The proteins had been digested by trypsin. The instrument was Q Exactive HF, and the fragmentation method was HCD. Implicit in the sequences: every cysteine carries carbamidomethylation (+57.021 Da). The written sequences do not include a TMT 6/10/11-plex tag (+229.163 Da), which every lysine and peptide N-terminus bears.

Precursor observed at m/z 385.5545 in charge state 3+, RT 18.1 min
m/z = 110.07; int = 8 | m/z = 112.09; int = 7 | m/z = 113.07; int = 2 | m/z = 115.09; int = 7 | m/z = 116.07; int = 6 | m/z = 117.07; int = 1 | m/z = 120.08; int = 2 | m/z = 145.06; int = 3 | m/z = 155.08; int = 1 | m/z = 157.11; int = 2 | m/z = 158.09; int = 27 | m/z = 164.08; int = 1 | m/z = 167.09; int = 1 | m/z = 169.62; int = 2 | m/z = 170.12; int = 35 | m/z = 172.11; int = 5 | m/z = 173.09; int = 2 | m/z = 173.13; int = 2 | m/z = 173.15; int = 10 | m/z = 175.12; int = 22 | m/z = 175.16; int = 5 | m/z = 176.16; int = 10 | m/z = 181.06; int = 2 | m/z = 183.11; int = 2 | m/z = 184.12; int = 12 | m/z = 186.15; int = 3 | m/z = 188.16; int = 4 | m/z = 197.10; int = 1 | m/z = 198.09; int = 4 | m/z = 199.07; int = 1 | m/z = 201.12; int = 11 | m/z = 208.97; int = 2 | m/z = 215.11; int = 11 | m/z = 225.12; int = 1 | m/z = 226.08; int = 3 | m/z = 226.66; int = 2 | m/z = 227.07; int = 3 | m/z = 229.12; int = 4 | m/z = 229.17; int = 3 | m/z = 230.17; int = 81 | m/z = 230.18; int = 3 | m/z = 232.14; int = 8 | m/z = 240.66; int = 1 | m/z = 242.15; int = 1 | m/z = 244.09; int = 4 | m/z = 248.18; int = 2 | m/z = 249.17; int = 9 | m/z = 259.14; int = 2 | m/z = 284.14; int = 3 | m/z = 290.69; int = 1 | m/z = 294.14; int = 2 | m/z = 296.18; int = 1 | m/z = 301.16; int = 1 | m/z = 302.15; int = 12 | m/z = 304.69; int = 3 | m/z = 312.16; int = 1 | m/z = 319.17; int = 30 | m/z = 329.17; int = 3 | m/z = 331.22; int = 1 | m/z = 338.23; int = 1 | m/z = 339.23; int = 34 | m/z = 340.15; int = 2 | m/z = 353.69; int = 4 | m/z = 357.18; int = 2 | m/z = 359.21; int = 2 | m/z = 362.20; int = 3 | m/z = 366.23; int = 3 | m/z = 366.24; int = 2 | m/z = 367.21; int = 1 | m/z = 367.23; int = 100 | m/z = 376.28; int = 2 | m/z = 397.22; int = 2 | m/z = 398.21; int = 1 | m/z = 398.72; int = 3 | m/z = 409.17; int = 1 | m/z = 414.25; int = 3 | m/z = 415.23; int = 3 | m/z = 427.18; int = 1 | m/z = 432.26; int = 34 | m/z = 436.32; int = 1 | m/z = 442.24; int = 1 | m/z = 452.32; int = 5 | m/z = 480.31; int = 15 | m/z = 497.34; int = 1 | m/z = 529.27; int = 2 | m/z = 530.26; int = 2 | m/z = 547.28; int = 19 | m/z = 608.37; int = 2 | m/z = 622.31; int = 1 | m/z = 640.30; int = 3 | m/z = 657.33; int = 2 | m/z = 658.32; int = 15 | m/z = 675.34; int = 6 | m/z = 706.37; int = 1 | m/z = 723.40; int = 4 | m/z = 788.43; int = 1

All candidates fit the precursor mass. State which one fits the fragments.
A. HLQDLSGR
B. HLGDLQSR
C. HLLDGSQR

It's A: HLQDLSGR. Matched b and y ions by option: 15 for A, 7 for B and 7 for C.

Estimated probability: 99%
Peak annotations:
m/z 110.07: immonium H
m/z 112.09: immonium R-NH3
m/z 117.07: internal SG-CO
m/z 145.06: internal SG
m/z 157.11: y1-H2O
m/z 158.09: y1-NH3
m/z 173.13: internal LS-CO
m/z 175.12: y1
m/z 183.11: internal LS-H2O
m/z 184.12: b1++
m/z 201.12: internal LS
m/z 215.11: y2-NH3
m/z 229.12: internal DL
m/z 230.17: intact tag
m/z 232.14: y2
m/z 240.66: b2++
m/z 242.15: internal LQ
m/z 244.09: internal QD
m/z 296.18: b3-NH3++
m/z 301.16: y3-H2O
m/z 302.15: y3-NH3
m/z 304.69: b3++
m/z 319.17: y3
m/z 329.17: y6-H2O++
m/z 339.23: a1
m/z 353.69: b4-NH3++
m/z 357.18: internal LQD
m/z 362.20: b4++
m/z 367.23: b1
m/z 414.25: y4-H2O
m/z 415.23: y4-NH3
m/z 432.26: y4
m/z 452.32: a2
m/z 480.31: b2
m/z 529.27: y5-H2O
m/z 530.26: y5-NH3
m/z 547.28: y5
m/z 608.37: b3
m/z 657.33: y6-H2O
m/z 658.32: y6-NH3
m/z 675.34: y6
m/z 706.37: b4-NH3
m/z 723.40: b4
m/z 788.43: y7